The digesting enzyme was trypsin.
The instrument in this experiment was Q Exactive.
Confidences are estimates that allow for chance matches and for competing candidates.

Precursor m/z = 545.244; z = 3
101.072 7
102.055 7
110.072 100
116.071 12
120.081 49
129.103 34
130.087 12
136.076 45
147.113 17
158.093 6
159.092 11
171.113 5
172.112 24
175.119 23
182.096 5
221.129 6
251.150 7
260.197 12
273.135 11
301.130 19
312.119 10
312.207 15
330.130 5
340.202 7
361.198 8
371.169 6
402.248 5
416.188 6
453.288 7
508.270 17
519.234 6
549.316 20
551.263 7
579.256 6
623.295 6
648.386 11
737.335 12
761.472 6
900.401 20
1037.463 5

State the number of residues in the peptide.
A total of 12 residues.

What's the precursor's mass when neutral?
Evaluating 3 × (m/z − 1.00728) gives 1632.710 Da.

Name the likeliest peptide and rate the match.
QGTFYHYNDFWR
Certainty: 0.99
Next best: none

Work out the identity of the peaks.
175.119 y1, 361.198 y2, 508.270 y3, 623.295 y4, 737.335 y5, 900.401 y6, 1037.463 y7, 519.234 y7++, 416.188 b4-H2O, 579.256 b5-H2O, 101.072 a1, 158.093 a2, 273.135 int(YH-CO), 301.130 int(YH), 110.072 imm H, 120.081 imm F, 136.076 imm Y, 159.092 imm W

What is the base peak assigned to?
The peak at m/z 110.072 comes from imm H, that is, the immonium ion of histidine.